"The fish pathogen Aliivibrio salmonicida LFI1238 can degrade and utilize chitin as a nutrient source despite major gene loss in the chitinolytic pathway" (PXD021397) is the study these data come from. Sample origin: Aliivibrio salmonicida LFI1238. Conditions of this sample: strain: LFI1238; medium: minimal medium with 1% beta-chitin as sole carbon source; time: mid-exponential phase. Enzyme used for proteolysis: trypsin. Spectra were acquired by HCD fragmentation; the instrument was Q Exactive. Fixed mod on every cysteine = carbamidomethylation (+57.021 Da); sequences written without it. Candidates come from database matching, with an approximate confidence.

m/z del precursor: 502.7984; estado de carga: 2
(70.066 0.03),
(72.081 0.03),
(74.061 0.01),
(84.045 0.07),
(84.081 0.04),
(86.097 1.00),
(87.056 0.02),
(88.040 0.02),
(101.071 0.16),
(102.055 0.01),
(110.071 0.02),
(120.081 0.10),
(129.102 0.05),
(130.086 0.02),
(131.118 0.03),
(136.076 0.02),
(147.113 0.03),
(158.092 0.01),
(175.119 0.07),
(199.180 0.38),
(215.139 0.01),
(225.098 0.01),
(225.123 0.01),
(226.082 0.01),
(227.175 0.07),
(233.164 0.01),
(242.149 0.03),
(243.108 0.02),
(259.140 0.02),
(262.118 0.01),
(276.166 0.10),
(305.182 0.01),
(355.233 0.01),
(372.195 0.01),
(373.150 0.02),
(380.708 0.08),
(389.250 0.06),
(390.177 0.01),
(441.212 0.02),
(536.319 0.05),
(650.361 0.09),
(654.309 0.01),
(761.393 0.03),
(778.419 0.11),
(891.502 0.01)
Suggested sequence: LLQNFITR
Match probability: 0.99
Modified residues: none | Molecular formula: C46H77N13O12 | Calculated mass: 1003.5815 Da | Mass error: +0.8 ppm | Backbone bonds with an ion: 7 of 7 | Source protein: N-acetylglucosamine repressor (nagC, B6EHL4) | Protein positions: 129-136 | Precursor neutral mass: 1003.582 Da | Order taken from the database: none
Peak labels:
| m/z | ion |
|---|---|
| 175.119 | y1 |
| 276.166 | y2 |
| 389.250 | y3 |
| 536.319 | y4 |
| 650.361 | y5 |
| 778.419 | y6 |
| 891.502 | y7 |
| 227.175 | b2 |
| 355.233 | b3 |
| 158.092 | y1-NH3 |
| 259.140 | y2-NH3 |
| 761.393 | y6-NH3 |
| 380.708 | y6-H2O++ |
| 199.180 | a2 |
| 215.139 | internal IT |
| 242.149 | internal LQ |
| 243.108 | internal QN |
| 262.118 | internal NF |
| 390.177 | internal QNF |
| 74.061 | Imm-T |
| 84.045 | Imm-Q-NH3 |
| 86.097 | Imm-L/I |
| 87.056 | Imm-N |
| 101.071 | Imm-Q |
| 120.081 | Imm-F |